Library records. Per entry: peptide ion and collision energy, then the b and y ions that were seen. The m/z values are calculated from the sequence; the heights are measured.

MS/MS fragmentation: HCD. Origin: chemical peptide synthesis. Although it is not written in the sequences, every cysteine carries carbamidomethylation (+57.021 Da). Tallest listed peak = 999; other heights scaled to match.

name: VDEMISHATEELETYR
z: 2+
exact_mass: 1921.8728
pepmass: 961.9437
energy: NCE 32
m_z: [175.119, 215.103, 338.182, 344.145, 439.230, 475.186, 568.273, 588.270, 624.796, 668.312, 675.302, 681.357, 724.854, 790.375, 810.399, 812.361, 854.896, 883.398, 912.409, 939.442, 984.445, 1040.490, 1111.527, 1113.488, 1242.531, 1248.585, 1335.618, 1355.615, 1448.702, 1484.657, 1579.742]
intensity: [175, 275, 90, 851, 190, 366, 85, 76, 318, 315, 45, 146, 163, 160, 177, 100, 268, 130, 103, 207, 41, 556, 885, 34, 68, 530, 999, 34, 190, 47, 25]
ann: ["y1", "b2", "y2", "b3", "y3", "b4", "y4", "b5", "y10²⁺", "y11²⁺", "b6", "y5", "y12²⁺", "y13²⁺", "y6", "b7", "y14²⁺", "b8", "y15²⁺", "y7", "b9", "y8", "y9", "b10", "b11", "y10", "y11", "b12", "y12", "b13", "y13"]

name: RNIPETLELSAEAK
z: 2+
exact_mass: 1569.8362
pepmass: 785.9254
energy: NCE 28
m_z: [147.113, 218.150, 347.193, 384.235, 412.735, 418.230, 477.256, 505.262, 533.798, 577.314, 610.331, 618.346, 677.354, 711.378, 712.873, 747.388, 824.462, 860.472, 953.505, 961.520, 1066.589, 1153.621, 1187.615, 1224.658, 1353.701, 1414.742, 1424.738]
intensity: [389, 999, 199, 291, 38, 210, 225, 277, 227, 164, 190, 227, 115, 109, 31, 99, 240, 33, 618, 88, 305, 163, 179, 282, 668, 35, 234]
ann: ["y1", "y2", "y3", "b3", "b7²⁺", "y4", "b8²⁺", "y5", "b9²⁺", "b10²⁺", "b5", "y6", "b12²⁺", "b6", "b13²⁺", "y7", "b7", "y8", "b8", "y9", "b9", "b10", "y11", "b11", "b12", "y13", "b13"]

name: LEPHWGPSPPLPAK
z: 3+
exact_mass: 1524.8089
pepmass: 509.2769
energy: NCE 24
m_z: [147.113, 218.150, 243.134, 263.173, 311.700, 315.203, 360.677, 403.742, 409.203, 428.287, 452.719, 477.246, 501.246, 525.293, 525.340, 593.822, 606.314, 622.392, 642.348, 654.840, 663.325, 690.359, 706.870, 709.424, 720.346, 806.477, 863.499, 904.431, 1049.578]
intensity: [61, 6, 330, 6, 183, 110, 13, 36, 11, 11, 35, 22, 21, 9, 135, 65, 11, 163, 999, 5, 28, 7, 74, 38, 32, 35, 57, 65, 92]
ann: ["y1", "y2", "b2", "y5²⁺", "y6²⁺", "y3", "b6²⁺", "y8²⁺", "b7²⁺", "y4", "b8²⁺", "b4", "b9²⁺", "y10²⁺", "y5", "y11²⁺", "b11²⁺", "y6", "y12²⁺", "b12²⁺", "b5", "b13²⁺", "y13²⁺", "y7", "b6", "y8", "y9", "b8", "y10"]